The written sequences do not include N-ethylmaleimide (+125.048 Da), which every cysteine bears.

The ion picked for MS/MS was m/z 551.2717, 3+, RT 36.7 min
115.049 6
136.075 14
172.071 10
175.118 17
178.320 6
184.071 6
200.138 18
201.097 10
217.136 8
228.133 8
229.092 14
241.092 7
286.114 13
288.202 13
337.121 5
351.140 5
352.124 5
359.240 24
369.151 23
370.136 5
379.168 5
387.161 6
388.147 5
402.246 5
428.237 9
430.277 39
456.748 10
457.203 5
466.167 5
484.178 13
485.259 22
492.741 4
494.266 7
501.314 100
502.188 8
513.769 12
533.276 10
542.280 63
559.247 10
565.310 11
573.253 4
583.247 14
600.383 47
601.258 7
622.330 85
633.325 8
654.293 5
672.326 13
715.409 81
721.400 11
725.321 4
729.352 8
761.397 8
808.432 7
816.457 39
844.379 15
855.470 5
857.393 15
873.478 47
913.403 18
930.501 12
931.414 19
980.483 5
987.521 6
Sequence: ERGESIGDSVGYQVR (confidence 0.99)
PTMs: none; Calculated mass: 1650.7962 Da; Error: -1.7 ppm; Share of listed intensity explained: 23%; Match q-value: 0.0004
Matched peaks: [(136.075, "imm. Y"), (175.118, "y1"), (402.246, "y3"), (457.203, "b9-H2O^2+"), (559.247, "b5"), (565.310, "y4"), (622.330, "y5"), (672.326, "b6"), (721.400, "y6"), (729.352, "b7"), (808.432, "y7"), (844.379, "b8"), (913.403, "b9-H2O"), (931.414, "b9"), (980.483, "y9")]

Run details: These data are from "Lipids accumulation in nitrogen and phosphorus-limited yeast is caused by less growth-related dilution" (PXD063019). Organisms in this study: Yarrowia lipolytica and Rhodotorula toruloides. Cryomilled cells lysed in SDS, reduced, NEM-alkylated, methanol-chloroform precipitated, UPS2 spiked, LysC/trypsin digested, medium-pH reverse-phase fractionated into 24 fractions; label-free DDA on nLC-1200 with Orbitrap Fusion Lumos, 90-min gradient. Sample details: strain: IFO0880; material: cells; method: label-free data-dependent acquisition, Orbitrap Fusion Lumos. Proteins were proteolysed with trypsin. The technique used to fragment the peptides was HCD.